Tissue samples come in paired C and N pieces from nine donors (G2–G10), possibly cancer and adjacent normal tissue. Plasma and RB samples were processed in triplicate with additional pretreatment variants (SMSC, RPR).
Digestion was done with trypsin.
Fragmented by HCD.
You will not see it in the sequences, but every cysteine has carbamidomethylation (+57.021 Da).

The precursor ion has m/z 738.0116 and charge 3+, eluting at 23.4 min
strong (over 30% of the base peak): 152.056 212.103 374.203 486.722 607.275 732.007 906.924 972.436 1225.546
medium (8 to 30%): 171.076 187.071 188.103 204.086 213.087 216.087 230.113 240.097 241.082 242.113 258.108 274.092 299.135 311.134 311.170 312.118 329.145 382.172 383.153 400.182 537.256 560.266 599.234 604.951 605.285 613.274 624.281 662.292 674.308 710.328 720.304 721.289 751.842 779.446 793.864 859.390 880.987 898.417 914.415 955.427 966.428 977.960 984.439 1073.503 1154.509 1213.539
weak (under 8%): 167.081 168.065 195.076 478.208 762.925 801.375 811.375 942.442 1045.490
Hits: {"QEAAPNVANNTGPHAASCFGAK": "fairly confident"}
PTMs: only the fixed ones
Mass error: +0.1 ppm
Matched intensity: 30%
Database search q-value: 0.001
Observed mass: 2211.013 Da
Cleavage: one end was not made by the enzyme
Peak labels:
  811.375 y8
  1045.490 y10
  751.842 y15²⁺
  801.375 y16²⁺
  906.924 y18²⁺
  942.442 y19²⁺
  977.960 y20²⁺
  258.108 b2
  329.145 b3
  400.182 b4
  898.417 y18-NH3²⁺
  240.097 b2-H2O
  241.082 b2-NH3
  311.134 b3-H2O
  312.118 b3-NH3
  382.172 b4-H2O
  383.153 b4-NH3
  230.113 a2
  732.007 precursor-H2O³⁺
  311.170 internal-PNV